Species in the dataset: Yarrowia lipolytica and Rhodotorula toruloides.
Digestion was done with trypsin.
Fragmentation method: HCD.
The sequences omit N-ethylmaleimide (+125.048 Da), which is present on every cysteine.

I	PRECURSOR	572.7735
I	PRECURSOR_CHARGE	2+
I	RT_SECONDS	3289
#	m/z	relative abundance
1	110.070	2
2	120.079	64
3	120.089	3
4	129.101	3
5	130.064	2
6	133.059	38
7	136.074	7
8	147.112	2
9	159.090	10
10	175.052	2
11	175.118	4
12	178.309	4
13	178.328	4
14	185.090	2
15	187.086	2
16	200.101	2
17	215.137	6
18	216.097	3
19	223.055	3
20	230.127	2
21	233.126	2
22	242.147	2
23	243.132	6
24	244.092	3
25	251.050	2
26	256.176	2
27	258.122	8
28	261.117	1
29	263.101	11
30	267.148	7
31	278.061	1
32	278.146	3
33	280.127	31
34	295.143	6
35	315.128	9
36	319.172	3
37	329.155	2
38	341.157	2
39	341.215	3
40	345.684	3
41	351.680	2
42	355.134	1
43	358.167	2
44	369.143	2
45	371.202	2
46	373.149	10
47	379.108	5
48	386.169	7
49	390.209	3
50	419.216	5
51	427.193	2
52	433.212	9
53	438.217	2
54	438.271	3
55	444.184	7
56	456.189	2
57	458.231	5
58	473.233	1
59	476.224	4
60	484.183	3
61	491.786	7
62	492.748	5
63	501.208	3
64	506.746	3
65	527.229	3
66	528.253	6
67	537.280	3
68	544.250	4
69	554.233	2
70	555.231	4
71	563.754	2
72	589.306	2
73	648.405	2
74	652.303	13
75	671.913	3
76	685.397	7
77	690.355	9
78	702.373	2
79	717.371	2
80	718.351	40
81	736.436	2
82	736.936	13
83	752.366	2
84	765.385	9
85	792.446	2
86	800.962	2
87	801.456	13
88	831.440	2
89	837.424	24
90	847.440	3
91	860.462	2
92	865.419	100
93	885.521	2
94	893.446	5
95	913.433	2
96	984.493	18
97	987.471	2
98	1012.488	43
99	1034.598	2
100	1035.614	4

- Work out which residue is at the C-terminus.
  Residue: asparagine (N).

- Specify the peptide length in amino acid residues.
  Peptide length = 9 residues.

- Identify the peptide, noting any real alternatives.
  #1 VRDSPYFFN | 99%

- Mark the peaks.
  imm F 120.079
y1 133.059
imm Y 136.074
int(SP) 185.090
b2 256.176
y2-NH3 263.101
int(FF-CO) 267.148
b5^2 278.146
y2 280.127
int(FF) 295.143
b3 371.202
y3 427.193
b7^2 433.212
b4 458.231
b8^2 506.746
b5-H2O 537.280
a6 690.355
b6 718.351
a7 837.424
b7 865.419
a8 984.493
b8 1012.488

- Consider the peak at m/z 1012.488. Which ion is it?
  The ion b8 gives the peak at m/z 1012.488; it corresponds to the first 8 residues (VRDSPYFF), charge 1+.

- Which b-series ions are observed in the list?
  b2, b3, b4, b5, b6, b7 and b8.

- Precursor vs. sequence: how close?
  -2.1 ppm, based on a calculated m/z of 572.7747.

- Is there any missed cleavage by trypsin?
  1 missed, following R2.